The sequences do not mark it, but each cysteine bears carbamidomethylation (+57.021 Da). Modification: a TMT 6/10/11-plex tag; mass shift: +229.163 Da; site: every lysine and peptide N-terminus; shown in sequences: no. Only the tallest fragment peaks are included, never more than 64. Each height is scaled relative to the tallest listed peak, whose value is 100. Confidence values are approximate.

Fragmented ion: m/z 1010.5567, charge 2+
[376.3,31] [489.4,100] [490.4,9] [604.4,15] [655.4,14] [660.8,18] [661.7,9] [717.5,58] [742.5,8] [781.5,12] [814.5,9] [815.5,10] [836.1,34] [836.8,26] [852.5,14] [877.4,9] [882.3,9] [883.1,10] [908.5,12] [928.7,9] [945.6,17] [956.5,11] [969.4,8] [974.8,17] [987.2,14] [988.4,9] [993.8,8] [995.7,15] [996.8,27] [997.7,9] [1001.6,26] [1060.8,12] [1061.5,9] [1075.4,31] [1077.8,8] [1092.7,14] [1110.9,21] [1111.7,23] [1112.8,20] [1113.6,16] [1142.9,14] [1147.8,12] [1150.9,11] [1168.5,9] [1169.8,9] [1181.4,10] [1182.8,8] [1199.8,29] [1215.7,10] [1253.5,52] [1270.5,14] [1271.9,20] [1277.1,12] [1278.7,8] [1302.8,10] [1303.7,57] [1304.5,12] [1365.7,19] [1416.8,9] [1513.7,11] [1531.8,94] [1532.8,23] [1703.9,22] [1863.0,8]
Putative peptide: SPQISMSDIDLN(deam)LK
Probability: 99%
Runners-up: nothing close
Modifications: deamidation on N12 | Elemental formula: C82[13C]8H152N18[15N]2O29S | Calculated monoisotopic mass: 2019.0964 Da | Error: +1.2 ppm | Explained intensity: 50% | Backbone bonds with an ion: 9 of 13 | Taxon: Homo sapiens | Precursor neutral mass: 2019.099 Da | Order not shown by the fragments: P2-I4, S7-D8, I9-D10
Fragment assignments:
376.3 y1
489.4 y2
604.4 y3
717.5 y4
945.6 y6
1147.8 y8
1278.7 y9
1365.7 y10
1703.9 y13
852.5 y13^2
655.4 b4
742.5 b5
1075.4 b8
1303.7 b10
1416.8 b11
1531.8 b12
814.5 y5-H2O
815.5 y5-NH3
1513.7 b12-H2O
1001.6 precursor-H2O^2
490.4 y2 M+1
1304.5 b10 M+1
1532.8 b12 M+1

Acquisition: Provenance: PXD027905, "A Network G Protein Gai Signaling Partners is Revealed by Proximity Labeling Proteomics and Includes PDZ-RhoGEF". Species sampled: Homo sapiens. Proteins were digested with trypsin. Peptides were fragmented with CID and the spectra were recorded on Orbitrap Fusion. Low-resolution MS/MS; allow 0.5 m/z on fragment masses.